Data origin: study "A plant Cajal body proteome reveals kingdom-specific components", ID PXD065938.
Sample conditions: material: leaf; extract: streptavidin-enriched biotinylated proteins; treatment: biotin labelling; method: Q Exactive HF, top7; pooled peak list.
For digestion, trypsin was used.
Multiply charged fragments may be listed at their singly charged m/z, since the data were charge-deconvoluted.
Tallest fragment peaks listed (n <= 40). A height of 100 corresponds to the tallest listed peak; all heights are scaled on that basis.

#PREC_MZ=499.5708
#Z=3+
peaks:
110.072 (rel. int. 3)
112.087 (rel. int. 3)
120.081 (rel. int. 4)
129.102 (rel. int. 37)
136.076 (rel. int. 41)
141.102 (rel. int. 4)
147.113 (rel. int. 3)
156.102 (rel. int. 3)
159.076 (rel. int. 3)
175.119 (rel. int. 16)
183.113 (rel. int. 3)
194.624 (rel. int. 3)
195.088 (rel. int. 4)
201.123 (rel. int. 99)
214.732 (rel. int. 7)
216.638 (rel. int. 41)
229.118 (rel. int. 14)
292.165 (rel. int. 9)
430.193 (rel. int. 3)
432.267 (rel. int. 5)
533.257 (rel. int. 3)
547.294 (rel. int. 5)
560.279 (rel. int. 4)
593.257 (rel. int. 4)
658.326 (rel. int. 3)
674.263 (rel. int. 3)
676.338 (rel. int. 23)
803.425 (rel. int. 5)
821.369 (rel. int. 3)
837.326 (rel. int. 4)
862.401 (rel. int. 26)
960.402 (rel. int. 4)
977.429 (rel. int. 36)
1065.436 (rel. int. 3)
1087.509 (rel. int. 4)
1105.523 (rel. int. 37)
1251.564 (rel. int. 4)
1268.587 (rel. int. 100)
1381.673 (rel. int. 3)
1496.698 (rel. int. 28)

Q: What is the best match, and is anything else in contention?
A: DIYKDADEDTRR
Conf.: 99%
Other candidates: none found

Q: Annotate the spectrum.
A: imm R-NH3 at 112.087; imm Y at 136.076; y_1 at 175.119; a_2 at 201.123; y_3^2+ at 216.638; b_2 at 229.118; int(YK) at 292.165; int(KDAD) at 430.193; y_3 at 432.267; y_4 at 547.294; y_5-H2O at 658.326; y_5 at 676.338; b_7 at 821.369; y_7 at 862.401; y_8-NH3 at 960.402; y_8 at 977.429; b_9 at 1065.436; y_9-H2O at 1087.509; y_9 at 1105.523; y_10-NH3 at 1251.564; y_10 at 1268.587; y_11 at 1381.673; precursor at 1496.698